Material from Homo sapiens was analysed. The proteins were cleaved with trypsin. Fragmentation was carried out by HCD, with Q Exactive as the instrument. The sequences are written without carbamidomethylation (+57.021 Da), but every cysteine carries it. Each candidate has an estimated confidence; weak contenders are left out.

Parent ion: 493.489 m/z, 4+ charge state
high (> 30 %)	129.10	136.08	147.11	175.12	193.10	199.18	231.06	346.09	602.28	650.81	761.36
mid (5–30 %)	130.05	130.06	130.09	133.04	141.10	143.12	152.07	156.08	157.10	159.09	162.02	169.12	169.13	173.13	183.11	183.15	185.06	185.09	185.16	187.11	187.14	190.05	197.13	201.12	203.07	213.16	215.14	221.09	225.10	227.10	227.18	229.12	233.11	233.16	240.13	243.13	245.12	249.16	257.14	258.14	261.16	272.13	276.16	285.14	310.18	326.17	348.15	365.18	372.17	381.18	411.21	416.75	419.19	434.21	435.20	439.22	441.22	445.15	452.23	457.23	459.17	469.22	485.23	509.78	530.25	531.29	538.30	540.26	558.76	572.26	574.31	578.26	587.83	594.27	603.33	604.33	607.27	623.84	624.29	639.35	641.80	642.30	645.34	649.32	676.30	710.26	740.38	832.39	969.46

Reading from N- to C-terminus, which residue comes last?
Lysine, written K.

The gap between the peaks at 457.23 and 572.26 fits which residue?
Here the gap is 115.03, a match for aspartate (D) with its residue mass of 115.03.

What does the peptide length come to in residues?
A total of 17 residues.

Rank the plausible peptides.
IIDDDVPSFHAHGYQEK
Assignment confidence: 99%

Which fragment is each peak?
129.10 [y1-H2O] | 130.09 [y1-NH3] | 136.08 [imm Y] | 147.11 [y1] | 199.18 [a2] | 227.18 [b2] | 258.14 [y2-H2O] | 276.16 [y2] | 346.09 [int DDD] | 372.17 [int SFH] | 381.18 [y6^2] | 434.21 [y11^3] | 445.15 [int DDDV] | 457.23 [b4] | 459.17 [int IDDD] | 469.22 [int PSFH] | 485.23 [y8^2] | 540.26 [int PSFHA] | 558.76 [y9^2] | 572.26 [b5] | 602.28 [y10^2] | 607.27 [y5-NH3] | 624.29 [y5] | 641.80 [y11-H2O^2] | 642.30 [y11-NH3^2] | 650.81 [y11^2] | 761.36 [y6] | 832.39 [y7] | 969.46 [y8]

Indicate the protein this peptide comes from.
Beta-crystallin B2 (CRYBB2, P43320), residues 124 to 140.

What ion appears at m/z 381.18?
The peak at m/z 381.18 is the ion y6^2, which here means the last 6 residues (HGYQEK), charge 2+.

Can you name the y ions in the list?
y1, y2, y5, y6, y7, y8, y9, y10 and y11.

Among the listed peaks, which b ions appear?
b2, b4 and b5.